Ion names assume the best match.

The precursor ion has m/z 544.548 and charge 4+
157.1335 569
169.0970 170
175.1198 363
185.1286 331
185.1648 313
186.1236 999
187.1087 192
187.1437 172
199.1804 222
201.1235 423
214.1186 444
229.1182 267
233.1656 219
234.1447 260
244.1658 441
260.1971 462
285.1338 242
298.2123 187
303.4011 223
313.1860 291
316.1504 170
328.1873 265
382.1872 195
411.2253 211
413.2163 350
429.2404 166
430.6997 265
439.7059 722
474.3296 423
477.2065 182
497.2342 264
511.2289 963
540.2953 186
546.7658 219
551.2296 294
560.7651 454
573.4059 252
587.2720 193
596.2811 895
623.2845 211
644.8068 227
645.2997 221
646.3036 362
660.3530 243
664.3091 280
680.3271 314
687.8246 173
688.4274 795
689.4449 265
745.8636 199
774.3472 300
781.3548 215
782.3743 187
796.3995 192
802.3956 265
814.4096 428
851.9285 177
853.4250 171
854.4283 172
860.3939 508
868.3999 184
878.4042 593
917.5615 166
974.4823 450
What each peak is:
260.1971  y2
187.1437  y3(2+)
474.3296  y4
573.4059  y5
688.4274  y6
214.1186  b2
313.1860  b3
774.3472  b7-NH3
186.1236  a2
540.2953  parent-NH3(4+)
316.1504  internal-DVT
Suggested sequence: NVVLPTETEVAPAKDVTLLK with a potassium ion in place of a proton (+37.956 Da) (unlocalised) - 0.40; alternatively something unlisted - 0.60
Observed mass: 2174.163 Da

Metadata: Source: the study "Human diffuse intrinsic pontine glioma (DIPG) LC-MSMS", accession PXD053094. Sample origin: Homo sapiens. Recorded for this sample: material: anti-Flag immunoprecipitate from whole-cell lysate; extract: Flag affinity pull-down, SDS-PAGE gel bands. Protein cleavage by trypsin. Fragment spectra were generated by HCD and measured on Q Exactive HF.